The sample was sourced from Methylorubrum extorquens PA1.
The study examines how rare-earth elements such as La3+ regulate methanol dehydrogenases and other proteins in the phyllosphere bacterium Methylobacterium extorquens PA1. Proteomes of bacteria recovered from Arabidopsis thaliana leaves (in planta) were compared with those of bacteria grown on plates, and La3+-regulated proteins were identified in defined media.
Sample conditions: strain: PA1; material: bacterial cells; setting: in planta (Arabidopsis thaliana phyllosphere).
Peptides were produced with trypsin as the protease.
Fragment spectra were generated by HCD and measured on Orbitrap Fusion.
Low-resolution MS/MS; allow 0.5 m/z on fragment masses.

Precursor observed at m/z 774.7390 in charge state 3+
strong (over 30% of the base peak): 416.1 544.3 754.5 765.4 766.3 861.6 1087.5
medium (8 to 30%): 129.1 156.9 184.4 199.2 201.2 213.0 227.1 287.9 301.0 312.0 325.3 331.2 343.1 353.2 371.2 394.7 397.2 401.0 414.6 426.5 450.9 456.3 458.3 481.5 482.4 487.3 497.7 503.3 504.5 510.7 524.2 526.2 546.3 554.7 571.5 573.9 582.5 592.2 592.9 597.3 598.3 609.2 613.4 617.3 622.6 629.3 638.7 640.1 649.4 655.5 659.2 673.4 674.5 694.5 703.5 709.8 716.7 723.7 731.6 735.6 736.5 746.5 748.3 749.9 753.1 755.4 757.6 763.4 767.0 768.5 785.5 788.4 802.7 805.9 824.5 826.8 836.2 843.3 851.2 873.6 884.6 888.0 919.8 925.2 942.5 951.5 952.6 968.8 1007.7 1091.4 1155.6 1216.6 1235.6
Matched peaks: {"y4": 416.1, "y5": 503.3, "y7": 673.4, "y9": 861.6, "y11": 1087.5, "y11^2": 544.3, "y12": 1216.6, "b6": 655.5, "b7": 754.5, "b8^2": 426.5, "b10": 1007.7, "b12": 1235.6, "b14^2": 731.6, "y15^2 or b7-H2O": 736.5, "b7+i": 755.4}
Peptide matches: {"NKVLAEVPVGVEPEGMGLSPDGK": "99%"}
Chemical formula: C101H168N26O34S
Theoretical neutral mass: 2321.1937 Da
Mass error: +0.6 ppm
Order taken from the database: N1-E6, V9-G10, P13-E14, G15-M16, G17-L18, P20-K23